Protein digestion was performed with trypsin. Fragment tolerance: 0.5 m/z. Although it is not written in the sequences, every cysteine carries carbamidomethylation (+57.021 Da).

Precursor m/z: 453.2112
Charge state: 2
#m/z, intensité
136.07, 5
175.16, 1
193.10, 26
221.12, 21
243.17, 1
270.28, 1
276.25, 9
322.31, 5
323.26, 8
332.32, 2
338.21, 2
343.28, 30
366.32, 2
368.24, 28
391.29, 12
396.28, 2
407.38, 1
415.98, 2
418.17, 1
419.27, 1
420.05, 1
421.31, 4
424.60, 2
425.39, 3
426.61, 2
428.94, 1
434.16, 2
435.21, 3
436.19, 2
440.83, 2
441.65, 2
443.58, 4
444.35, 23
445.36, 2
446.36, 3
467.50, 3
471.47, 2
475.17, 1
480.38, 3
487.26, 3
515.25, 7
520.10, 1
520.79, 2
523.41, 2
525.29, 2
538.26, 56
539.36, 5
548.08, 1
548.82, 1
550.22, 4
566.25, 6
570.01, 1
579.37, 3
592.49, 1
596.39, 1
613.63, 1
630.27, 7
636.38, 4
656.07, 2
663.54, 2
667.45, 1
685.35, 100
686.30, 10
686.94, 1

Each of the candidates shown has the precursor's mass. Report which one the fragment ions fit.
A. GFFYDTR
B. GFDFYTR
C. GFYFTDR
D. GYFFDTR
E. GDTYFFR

The answer is D. b and y ions matched to peaks: 6 for A, 5 for B, 6 for C, 11 for D and 3 for E.

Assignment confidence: 0.99
Labelled peaks: y2 at 276.25 | y3 at 391.29 | y4 at 538.26 | y5 at 685.35 | y5(2+) at 343.28 | b2 at 221.12 | b3 at 368.24 | b4 at 515.25 | b5 at 630.27 | a2 at 193.10 | a4 at 487.26 | prec-18(2+) at 444.35 | Y immonium at 136.07 | y4+i at 539.36 | y5+i at 686.30